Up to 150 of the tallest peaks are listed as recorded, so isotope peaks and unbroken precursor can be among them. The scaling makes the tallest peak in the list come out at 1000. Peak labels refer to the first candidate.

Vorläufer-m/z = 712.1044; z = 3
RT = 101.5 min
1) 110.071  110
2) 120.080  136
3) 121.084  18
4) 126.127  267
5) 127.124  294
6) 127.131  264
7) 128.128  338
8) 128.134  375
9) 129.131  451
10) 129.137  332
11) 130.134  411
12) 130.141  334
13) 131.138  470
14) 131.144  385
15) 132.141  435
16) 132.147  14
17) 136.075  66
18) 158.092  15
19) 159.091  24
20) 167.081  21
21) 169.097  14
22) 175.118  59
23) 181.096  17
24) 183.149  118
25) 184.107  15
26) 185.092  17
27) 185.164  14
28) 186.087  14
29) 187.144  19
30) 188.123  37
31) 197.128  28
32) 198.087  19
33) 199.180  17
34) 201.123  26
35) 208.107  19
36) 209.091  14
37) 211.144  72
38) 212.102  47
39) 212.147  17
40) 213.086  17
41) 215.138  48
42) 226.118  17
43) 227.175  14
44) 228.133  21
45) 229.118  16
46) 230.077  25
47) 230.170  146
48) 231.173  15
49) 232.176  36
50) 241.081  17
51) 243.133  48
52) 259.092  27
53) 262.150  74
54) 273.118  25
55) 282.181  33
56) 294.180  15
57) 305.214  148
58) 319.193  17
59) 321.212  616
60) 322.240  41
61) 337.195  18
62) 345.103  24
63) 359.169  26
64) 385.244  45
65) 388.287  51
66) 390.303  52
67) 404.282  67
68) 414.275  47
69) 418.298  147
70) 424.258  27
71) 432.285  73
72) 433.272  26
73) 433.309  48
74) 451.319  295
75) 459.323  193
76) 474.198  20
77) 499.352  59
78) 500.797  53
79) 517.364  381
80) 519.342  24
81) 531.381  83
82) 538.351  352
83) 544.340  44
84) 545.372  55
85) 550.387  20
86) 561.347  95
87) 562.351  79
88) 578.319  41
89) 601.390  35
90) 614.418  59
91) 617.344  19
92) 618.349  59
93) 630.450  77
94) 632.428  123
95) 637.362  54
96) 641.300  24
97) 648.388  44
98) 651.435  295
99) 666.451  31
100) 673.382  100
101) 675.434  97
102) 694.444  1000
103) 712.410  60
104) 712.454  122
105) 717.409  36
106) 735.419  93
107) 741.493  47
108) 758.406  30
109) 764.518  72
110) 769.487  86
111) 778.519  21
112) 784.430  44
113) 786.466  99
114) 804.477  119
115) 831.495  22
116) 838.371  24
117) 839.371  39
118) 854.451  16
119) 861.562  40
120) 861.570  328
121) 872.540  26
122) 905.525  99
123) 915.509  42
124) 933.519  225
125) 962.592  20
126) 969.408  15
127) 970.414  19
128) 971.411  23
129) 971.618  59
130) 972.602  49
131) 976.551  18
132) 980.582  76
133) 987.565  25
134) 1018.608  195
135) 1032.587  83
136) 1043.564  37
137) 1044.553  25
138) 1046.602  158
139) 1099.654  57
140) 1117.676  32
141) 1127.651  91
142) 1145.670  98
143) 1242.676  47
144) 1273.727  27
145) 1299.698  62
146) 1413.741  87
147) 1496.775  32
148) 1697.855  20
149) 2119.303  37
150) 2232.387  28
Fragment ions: 451.319 y1; 538.351 y2; 651.435 y3; 764.518 y4; 861.570 y5; 601.390 y8^2+; 675.434 b3; 804.477 b4; 933.519 b5; 1046.602 b6; 1145.670 b7; 1273.727 b8; 637.362 b8^2+; 433.309 y1-18; 971.618 y6-18; 972.602 y6-17; 544.340 b2-18; 786.466 b4-18; 915.509 b5-18; 1127.651 b7-18; 905.525 a5; 1018.608 a6; 1117.676 a7; 305.214 intact tag; 126.127 reporter ion; 127.124 reporter ion; 127.131 reporter ion; 128.128 reporter ion; 128.134 reporter ion; 129.131 reporter ion; 129.137 reporter ion; 130.134 reporter ion; 130.141 reporter ion; 131.138 reporter ion; 131.144 reporter ion; 132.141 reporter ion; 132.147 reporter ion
Matches: {"K[TMTpro]ELEEIVQPIISK[TMTpro]": "85%", "[TMTpro]-KELEEIVQPIISK[TMTpro]": "15%"}
Modifications: a TMTpro tag on K1 and a TMTpro tag on K13
Intensity explained: 52%
Cleavages seen: 10 of 12
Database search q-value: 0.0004
Protein: Endoplasmic reticulum chaperone BiP (Hspa5, P20029)
Protein's organism: Mus musculus
Neutral mass: 2133.291 Da
Residues the ladder does not order: K1-L3

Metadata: Taxonomy: Mus musculus. Recorded for this sample: material: chondrocytes; extract: total protein (unenriched); fraction: 10. The sample was digested using trypsin. The mass spectrometer was Orbitrap Fusion Lumos.